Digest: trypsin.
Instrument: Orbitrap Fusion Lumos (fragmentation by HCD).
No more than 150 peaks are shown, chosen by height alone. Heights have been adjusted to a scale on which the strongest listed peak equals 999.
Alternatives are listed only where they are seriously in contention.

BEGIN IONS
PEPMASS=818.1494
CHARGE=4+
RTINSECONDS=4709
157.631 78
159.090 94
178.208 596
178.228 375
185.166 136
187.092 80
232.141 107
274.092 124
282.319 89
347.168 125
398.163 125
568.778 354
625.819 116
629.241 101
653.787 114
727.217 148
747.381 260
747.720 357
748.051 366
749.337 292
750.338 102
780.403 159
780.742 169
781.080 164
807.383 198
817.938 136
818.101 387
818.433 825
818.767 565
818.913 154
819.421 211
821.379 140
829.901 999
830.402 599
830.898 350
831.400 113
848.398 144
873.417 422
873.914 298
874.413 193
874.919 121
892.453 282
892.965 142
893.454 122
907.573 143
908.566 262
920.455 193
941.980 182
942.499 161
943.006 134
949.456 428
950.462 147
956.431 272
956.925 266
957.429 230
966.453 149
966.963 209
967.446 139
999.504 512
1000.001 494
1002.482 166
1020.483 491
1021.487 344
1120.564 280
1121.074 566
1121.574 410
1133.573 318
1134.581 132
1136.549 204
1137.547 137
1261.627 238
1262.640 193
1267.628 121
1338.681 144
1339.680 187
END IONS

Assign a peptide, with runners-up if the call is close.
LQGHQDQIFSLAWSPDGQQLATVC(+57.02)K(+114.04)DGR
Conf.: very strong, 99%

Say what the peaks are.
159.090 imm W; 232.141 y2; 347.168 y3; 568.778 b10-H2O 2+; 625.819 b11-NH3 2+; 749.337 y5; 750.338 y5 iso1; 807.383 b7; 821.379 y14-NH3 2+; 829.901 y14 2+; 830.402 y14 2+ iso1; 830.898 y14 2+ iso2; 831.400 y14 2+ iso3; 848.398 y6; 873.417 y15 2+; 873.914 y15 2+ iso1; 874.413 y15 2+ iso2; 874.919 y15 2+ iso3; 920.455 b8; 949.456 y7; 950.462 y7 iso1; 966.453 y16 2+; 966.963 y16 2+ iso1; 1002.482 y8-H2O; 1020.483 y8; 1021.487 y8 iso1; 1133.573 y9; 1134.581 y9 iso1; 1136.549 b10-H2O; 1137.547 b10-H2O iso1; 1261.627 y10; 1262.640 y10 iso1; 1267.628 b11; 1338.681 b12; 1339.680 b12 iso1

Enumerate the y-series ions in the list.
y2, y3, y5, y6, y7, y8, y9, y10, y14, y15 and y16.

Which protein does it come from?
Coronin-7 (CORO7, P57737), residues 633 to 660.